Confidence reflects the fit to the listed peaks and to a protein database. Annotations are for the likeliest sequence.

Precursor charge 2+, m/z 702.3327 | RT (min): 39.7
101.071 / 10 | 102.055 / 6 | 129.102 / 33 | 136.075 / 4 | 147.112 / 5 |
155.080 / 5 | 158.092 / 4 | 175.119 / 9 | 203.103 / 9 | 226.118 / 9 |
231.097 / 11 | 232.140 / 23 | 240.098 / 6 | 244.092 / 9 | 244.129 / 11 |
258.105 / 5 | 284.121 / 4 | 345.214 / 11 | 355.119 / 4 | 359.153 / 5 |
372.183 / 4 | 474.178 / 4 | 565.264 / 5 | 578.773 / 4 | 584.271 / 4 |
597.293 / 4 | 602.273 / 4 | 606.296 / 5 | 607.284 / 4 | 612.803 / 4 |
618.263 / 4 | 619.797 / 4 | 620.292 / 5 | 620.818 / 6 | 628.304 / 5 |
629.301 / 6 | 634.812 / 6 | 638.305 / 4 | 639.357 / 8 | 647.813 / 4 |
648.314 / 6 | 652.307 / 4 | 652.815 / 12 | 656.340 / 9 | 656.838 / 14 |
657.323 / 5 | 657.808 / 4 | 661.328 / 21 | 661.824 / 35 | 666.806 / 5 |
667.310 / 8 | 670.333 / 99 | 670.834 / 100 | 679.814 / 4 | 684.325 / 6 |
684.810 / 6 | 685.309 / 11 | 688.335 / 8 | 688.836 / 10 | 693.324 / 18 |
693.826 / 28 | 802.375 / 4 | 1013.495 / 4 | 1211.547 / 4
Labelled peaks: y1 147.112, y2 244.129, y3 372.183, y5 602.273, b7 802.375, y1-H2O 129.102, y2-H2O 226.118, y5-H2O 584.271, prec-CH4SO++ 670.333, prec-H2O++ 693.324, prec-NH3++ 693.826, immonium Q 101.071, immonium E 102.055, prec-CH4SO++ iso1 670.834
Possible sequences: {"IRDQM[Oxidation]AATEQD[Dehydrated]K": "30%"}
Observed mass: 1402.651 Da

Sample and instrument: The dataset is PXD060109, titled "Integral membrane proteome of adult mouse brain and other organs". Organism: Mus musculus. Conditions of this sample: genotype: wild type; material: skeletal muscle; extract: integral membrane fraction (carbonate-extracted); time: adult. Protease for the digest: trypsin.